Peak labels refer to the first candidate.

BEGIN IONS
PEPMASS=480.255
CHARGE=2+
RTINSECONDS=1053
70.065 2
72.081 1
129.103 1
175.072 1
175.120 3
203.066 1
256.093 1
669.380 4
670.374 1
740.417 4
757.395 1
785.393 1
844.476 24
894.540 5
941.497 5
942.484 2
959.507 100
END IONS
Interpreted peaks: 175.072 a2+; 175.120 y1+; 203.066 b2+; 256.093 b3-H2O+; 669.380 y7-NH3+; 740.417 y8-NH3+; 757.395 a9+; 785.393 b9+; 844.476 y9+; 959.507 p+
Matches:
1. DSAGGRAGLR [0.90]
Modified residues: none
Molecular formula: C37H66N16O14
Intensity explained: 89%
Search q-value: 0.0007
Neutral mass: 958.495 Da
Stretches of unproven order: A3-L9

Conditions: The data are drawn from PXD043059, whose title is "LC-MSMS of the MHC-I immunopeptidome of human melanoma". This one is from Homo sapiens. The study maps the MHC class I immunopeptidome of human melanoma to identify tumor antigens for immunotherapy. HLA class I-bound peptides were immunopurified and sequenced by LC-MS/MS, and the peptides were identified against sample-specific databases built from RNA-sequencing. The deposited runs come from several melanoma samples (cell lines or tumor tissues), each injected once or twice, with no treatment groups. The sample: extract: MHC class I immunoprecipitated peptides. The peptides were analyzed without enzymatic digestion. Note that the instrument was orbitrap.